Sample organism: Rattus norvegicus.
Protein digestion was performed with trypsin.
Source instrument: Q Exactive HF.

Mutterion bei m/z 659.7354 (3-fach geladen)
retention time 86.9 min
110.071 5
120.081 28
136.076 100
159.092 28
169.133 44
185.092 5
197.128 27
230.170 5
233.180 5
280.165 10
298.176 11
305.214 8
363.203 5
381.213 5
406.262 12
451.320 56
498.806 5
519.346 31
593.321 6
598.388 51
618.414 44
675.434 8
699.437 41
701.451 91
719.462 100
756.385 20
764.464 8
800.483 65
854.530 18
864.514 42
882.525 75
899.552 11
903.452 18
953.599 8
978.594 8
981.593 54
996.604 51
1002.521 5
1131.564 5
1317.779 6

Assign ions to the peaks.
120.08 (immonium F); 136.08 (immonium Y); 169.13 (internal-VP-CO); 197.13 (internal-VP); 280.17 (internal-PVT-H2O); 298.18 (internal-PVT); 305.21 (cleaved tag); 406.26 (b1); 451.32 (y1); 498.81 (y6++); 519.35 (b2); 598.39 (y2); 618.41 (b3); 699.44 (y3); 701.45 (b4-H2O); 719.46 (b4); 800.48 (y4); 854.53 (a5); 864.51 (b5-H2O); 882.53 (b5); 899.55 (y5); 953.60 (a6); 978.59 (y6-H2O); 981.59 (b6); 996.60 (y6)

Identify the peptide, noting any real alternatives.
1. (tmtpro)-TLVTYVPVTTFK(tmtpro) - 99%

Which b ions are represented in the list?
b1, b2, b3, b4, b5 and b6.

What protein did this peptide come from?
Large ribosomal subunit protein eL31 (Rpl31, P62902), residues 104 to 115; number of other genes with the same peptide: 5.

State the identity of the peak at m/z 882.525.
The peak at m/z 882.525 is assigned to b5, which represents the first 5 residues (TLVTY), charge 1+.

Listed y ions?
y1, y2, y3, y4, y5 and y6.